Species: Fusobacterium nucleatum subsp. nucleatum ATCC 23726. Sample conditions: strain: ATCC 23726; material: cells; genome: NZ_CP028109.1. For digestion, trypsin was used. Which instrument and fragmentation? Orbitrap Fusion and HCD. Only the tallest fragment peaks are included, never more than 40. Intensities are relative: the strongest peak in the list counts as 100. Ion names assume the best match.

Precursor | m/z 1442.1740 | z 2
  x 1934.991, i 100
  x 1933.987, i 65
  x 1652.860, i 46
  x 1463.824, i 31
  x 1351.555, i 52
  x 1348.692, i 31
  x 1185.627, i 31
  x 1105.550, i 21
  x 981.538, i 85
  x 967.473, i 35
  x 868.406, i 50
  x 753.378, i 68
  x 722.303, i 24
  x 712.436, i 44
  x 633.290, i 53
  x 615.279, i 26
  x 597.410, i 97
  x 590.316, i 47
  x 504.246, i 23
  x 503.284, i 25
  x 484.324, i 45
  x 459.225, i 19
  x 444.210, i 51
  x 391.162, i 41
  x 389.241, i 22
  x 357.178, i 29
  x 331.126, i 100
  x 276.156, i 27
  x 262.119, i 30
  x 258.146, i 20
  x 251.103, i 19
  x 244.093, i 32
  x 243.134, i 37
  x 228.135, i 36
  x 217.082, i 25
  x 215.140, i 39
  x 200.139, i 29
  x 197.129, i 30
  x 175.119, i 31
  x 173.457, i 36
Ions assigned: 217.082 (b(2)), 258.146 (y(2)-18), 276.156 (y(2)), 331.126 (b(3)), 357.178 (internal NLE), 389.241 (y(3)), 444.210 (b(4)), 503.284 (y(4)), 590.316 (y(5)), 722.303 (b(6)), 753.378 (y(6)), 868.406 (y(7)), 967.473 (y(8))
Sequences that fit:
  TDNLYDYFDKADDLNIVDYSNLEK, probable
PTMs: none
Error: +6.9 ppm
Species: Fusobacterium nucleatum
Order not shown by the fragments: T1-D2, Y5-D6, Y7-I16, E23-K24